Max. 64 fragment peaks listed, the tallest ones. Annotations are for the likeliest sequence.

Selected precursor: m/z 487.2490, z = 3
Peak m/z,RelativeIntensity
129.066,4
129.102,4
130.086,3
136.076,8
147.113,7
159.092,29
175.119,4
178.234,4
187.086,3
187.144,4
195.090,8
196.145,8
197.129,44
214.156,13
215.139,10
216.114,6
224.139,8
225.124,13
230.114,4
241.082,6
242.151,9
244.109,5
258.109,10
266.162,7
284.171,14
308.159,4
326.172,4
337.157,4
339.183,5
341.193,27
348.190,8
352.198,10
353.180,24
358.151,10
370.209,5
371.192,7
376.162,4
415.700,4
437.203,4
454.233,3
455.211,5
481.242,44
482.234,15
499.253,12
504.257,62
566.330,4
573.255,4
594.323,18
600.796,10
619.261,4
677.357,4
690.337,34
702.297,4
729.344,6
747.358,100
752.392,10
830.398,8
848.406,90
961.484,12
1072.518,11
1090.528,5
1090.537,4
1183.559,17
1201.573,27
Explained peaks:
747.36,y6
848.41,y7
504.26,y4
481.24,y8(2+)
197.13,LT-H2O internal
690.34,y5
159.09,W immonium
341.19,y3
1201.57,y10-NH3
353.18,b3-NH3
594.32,b5-H2O
284.17,y2
225.12,b2-NH3
214.16,a2
961.48,y8
499.25,b4
1072.52,y9-H2O
358.15,YGH internal
352.20,b3-H2O
752.39,b7-H2O
215.14,LT internal
258.11,QE internal
600.80,y10-H2O(2+)
242.15,b2
224.14,b2-H2O
136.08,Y immonium
830.40,y7-H2O
195.09,GH internal
147.11,y1
266.16,y2-H2O
371.19,LQE internal
216.11,GW-CO internal
244.11,GW internal
1090.53,y9
370.21,b3
230.11,QE-CO internal
129.10,y1-H2O
337.16,y5-NH3(2+)
415.70,y7-H2O(2+)
187.14,LT-CO internal
130.09,y1-NH3
Top hit: QLQELTGWYGHK
Posterior probability: 99%
Calculated monoisotopic mass: 1458.7256 Da
Precursor error: -0.3 ppm
Share of listed intensity explained: 85%
Bond coverage: 10 of 11
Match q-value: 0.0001
From protein: 5'-nucleotidase domain-containing protein 3-like (LOC113506463, A0A7E5WXU2)
Location: 360-371
Taxon: Trichoplusia ni

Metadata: Species listed for the study: Spodoptera frugiperda and Trichoplusia ni. Conditions of this sample: strain: High Five; material: cells; extract: tryptic peptides, high pH reversed-phase prefractionated; method: MaxQuant Andromeda peak list, HCD FTMS. Enzyme: trypsin. Processing: isotope clusters collapsed and converted to charge 1; other peaks left as measured.